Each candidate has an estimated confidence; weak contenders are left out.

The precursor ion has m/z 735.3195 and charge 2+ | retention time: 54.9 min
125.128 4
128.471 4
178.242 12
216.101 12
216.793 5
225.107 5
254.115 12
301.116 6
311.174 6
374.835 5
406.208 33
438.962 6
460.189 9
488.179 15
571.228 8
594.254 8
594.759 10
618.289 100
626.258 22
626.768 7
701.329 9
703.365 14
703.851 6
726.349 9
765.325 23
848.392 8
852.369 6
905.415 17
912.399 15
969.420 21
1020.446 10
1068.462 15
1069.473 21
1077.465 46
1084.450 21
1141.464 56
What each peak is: 216.101 = int SQ, 301.116 = int QGN(deam), 311.174 = b3-H2O, 406.208 = y4, 571.228 = y11++, 618.289 = y6, 626.258 = y12-H2O++, 701.329 = y7-CH4SO, 765.325 = y7, 848.392 = y8-CH4SO, 852.369 = b8, 905.415 = y9-CH4SO, 912.399 = y8, 969.420 = y9, 1020.446 = y10-CH4SO, 1077.465 = y11-CH4SO, 1084.450 = y10, 1141.464 = y11
Top candidate: ISQGN(deam)GFM(ox)PDGSSR
Probability correct: 99%
Formula: C59H92N18O24S; Monoisotopic mass: 1468.6253 Da; Share of listed intensity explained: 72%; Cleavages seen: 7 of 13; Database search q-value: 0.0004; Source protein: Alcohol dehydrogenase class-3 (adh-5, Q17335); Organism: Caenorhabditis elegans; Measured neutral mass: 1468.624 Da; Order taken from the database: I1-Q3, P9-D10, G11-R14

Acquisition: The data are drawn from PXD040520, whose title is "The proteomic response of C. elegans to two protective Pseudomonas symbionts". Organism: Caenorhabditis elegans. Recorded for this sample: material: whole body; genotype: wild type; treatment: Pseudomonas lurida MYb11; time: 12 h post L4 (young adult); medium: peptone-free medium plates. The protein sample was treated with trypsin for digestion. The measurements used Orbitrap Fusion Lumos as the mass spectrometer and HCD for fragmentation.